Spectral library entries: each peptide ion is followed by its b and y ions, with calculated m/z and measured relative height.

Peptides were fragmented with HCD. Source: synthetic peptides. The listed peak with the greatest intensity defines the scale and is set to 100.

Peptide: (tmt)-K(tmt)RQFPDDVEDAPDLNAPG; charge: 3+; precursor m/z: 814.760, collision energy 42
1345.7628 4 <b7>
1230.7360 2 <b6>
1100.0759 1 <b15++>
986.5125 16 <b13++>
880.4726 11 <b11++>
844.9540 81 <b10++>
787.4406 12 <b9++>
743.5292 2 <b2>
722.9193 6 <b8++>
673.3851 74 <b7++>
615.8716 45 <b6++>
587.4281 5 <b1>
558.3581 2 <b5++>
509.8317 5 <b4++>
436.2975 3 <b3++>
372.2682 3 <b2++>
244.1292 6 <y3>
173.0921 100 <y2>

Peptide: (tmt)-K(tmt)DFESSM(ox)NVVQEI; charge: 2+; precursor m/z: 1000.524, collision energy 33
1611.8452 4 <b10>
1512.7769 6 <b9>
1413.7085 5 <b8>
1299.6655 2 <b7>
1152.6301 3 <b6>
1065.5980 3 <b5>
978.5660 8 <b4>
934.9769 18 <b12++>
870.4556 29 <b11++>
849.5234 3 <b3>
806.4263 56 <b10++>
756.8921 100 <b9++>
707.3578 88 <b8++>
702.4550 13 <b2>
650.3364 13 <b7++>
587.4281 5 <b1>
576.8187 5 <b6++>
488.2715 3 <y4>
389.2031 8 <y3>
261.1445 2 <y2>
132.1019 8 <y1>

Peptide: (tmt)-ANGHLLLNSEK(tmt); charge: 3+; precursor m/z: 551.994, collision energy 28
1045.6455 1 <y7>
948.5828 1 <b7>
932.5614 11 <y6>
835.4988 3 <b6>
819.4774 29 <y5>
722.4147 7 <b5>
706.3933 48 <y4>
639.8538 2 <b10++>
609.3306 21 <b4>
592.3503 26 <y3>
575.3325 6 <b9++>
531.8165 17 <b8++>
523.3264 2 <y7++>
505.3183 13 <y2>
474.7950 26 <b7++>
472.2717 4 <b3>
466.7843 1 <y6++>
418.2530 83 <b6++>
410.2423 2 <y5++>
376.2757 12 <y1>
361.7110 100 <b5++>
353.7003 2 <y4++>
305.1689 56 <b4++>

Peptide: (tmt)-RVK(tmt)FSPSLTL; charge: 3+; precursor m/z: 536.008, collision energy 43
1260.7828 2 <b7>
737.9609 1 <b9++>
687.4371 10 <b8++>
630.8951 100 <b7++>
610.8762 2 <y9++>
587.3790 16 <b6++>
538.8527 25 <b5++>
495.3367 9 <b4++>
485.3397 2 <b2>
421.8025 7 <b3++>
386.2713 11 <b1>
233.1496 46 <y2>
193.6393 4 <b1++>
132.1019 37 <y1>

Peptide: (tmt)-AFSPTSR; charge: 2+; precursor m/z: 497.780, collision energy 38
820.4402 18 <b6>
733.4082 36 <b5>
694.3519 31 <y6>
547.2834 16 <y5>
535.3077 100 <b3>
460.2514 14 <y4>
448.2757 28 <b2>
301.2073 35 <b1>
262.1510 10 <y2>
175.1190 98 <y1>

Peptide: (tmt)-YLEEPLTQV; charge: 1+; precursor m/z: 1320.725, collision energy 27
1203.6459 23 <b8>
1075.5873 25 <b7>
974.5396 30 <b6>
928.4986 2 <y8>
861.4556 8 <b5>
764.4028 100 <b4>
686.3719 4 <y6>
635.3602 31 <b3>
557.3293 24 <y5>
506.3176 15 <b2>
393.2336 12 <b1>
347.1925 2 <y3>
246.1448 2 <y2>

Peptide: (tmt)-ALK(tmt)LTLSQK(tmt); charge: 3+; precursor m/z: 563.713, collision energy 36
1313.8557 4 <b8>
1185.7971 4 <b7>
1098.7651 8 <b6>
985.6810 8 <b5>
918.5822 31 <y6>
884.6334 6 <b4>
805.4981 49 <y5>
771.5493 8 <b3>
704.4504 51 <y4>
694.9657 43 <y8++>
657.4315 22 <b8++>
638.4236 27 <y7++>
593.4022 29 <b7++>
591.3663 88 <y3>
549.8862 51 <b6++>
504.3343 27 <y2>
493.3441 100 <b5++>
442.8203 53 <b4++>
414.2914 20 <b2>
386.2783 51 <b3++>
376.2757 43 <y1>
301.2073 37 <b1>

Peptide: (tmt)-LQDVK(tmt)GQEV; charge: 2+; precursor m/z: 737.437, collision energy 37
1131.6207 24 <y8>
1003.5621 19 <y7>
888.5352 56 <y6>
789.4668 29 <y5>
685.4082 29 <b4>
678.8980 56 <b8++>
614.3767 43 <b7++>
586.3398 100 <b3>
550.3474 19 <b6++>
521.8367 34 <b5++>
471.3128 20 <b2>
343.2543 52 <b1>

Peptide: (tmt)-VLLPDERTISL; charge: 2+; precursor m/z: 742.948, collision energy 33
1156.6572 14 <y10>
1043.5731 8 <y9>
930.4891 19 <y8>
896.5291 3 <b6>
767.4865 67 <b5>
718.4094 100 <y6>
677.4006 9 <b10++>
633.8846 8 <b9++>
589.3668 10 <y5>
577.3425 6 <b8++>
555.4067 57 <b3>
526.8187 14 <b7++>
442.3227 45 <b2>
329.2386 52 <b1>
219.1339 7 <y2>